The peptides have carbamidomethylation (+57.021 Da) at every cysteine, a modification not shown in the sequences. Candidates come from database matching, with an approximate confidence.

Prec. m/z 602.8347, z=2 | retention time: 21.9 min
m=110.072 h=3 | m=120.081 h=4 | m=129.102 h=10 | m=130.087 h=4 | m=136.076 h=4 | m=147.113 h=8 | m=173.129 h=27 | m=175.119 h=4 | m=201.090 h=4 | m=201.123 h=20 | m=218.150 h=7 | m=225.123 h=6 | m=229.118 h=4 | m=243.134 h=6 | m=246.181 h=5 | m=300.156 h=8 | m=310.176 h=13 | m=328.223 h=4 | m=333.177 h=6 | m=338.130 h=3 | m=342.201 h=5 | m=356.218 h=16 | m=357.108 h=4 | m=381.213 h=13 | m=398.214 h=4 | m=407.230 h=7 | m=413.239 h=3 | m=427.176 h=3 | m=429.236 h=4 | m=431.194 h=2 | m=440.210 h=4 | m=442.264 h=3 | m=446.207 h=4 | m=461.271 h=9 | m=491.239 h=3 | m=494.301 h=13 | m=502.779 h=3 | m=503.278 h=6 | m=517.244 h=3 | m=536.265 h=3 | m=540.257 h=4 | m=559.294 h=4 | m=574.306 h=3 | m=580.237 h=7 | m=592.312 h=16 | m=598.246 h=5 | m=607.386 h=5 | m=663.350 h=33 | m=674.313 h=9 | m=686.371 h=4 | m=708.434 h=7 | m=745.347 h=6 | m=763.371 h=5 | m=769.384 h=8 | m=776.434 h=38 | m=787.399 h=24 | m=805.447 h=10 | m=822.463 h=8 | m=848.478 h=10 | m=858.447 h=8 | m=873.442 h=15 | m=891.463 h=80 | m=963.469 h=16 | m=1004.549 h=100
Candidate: TVIDLAMKDAK [firm, 99%]
Mods: none
Elemental formula: C52H93N13O17S
Theoretical neutral mass: 1203.6533 Da
Precursor mass error: +1.3 ppm
Protein match: Elongation factor Tu, chloroplastic (PPAR00522_LOCUS3207, A0A6U0UDS7)
Residues whose order the peaks leave open: T1-V2
Fragment ions: 147.11 = y_1; 218.15 = y_2; 333.18 = y_3; 461.27 = y_4; 592.31 = y_5; 663.35 = y_6; 776.43 = y_7; 891.46 = y_8; 1004.55 = y_9; 502.78 = y_9(2+); 201.12 = b_2; 429.24 = b_4; 129.10 = y_1-H2O; 130.09 = y_1-NH3; 574.31 = y_5-H2O; 173.13 = a_2; 229.12 = int. ID; 300.16 = int. DLA; 342.20 = int. IDL; 413.24 = int. IDLA; 431.19 = int. DLAM; 446.21 = int. AMKD

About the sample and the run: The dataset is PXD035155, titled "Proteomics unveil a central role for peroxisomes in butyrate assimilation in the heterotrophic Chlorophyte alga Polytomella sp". The sample analysed here came from Polytomella sp. SAG 198.80. The sample: strain: SAG 198.80; material: cells; medium: HBP medium with butyrate (1 gC/L); time: exponential growth phase. Digestion: trypsin. Spectra were acquired on Q Exactive HF.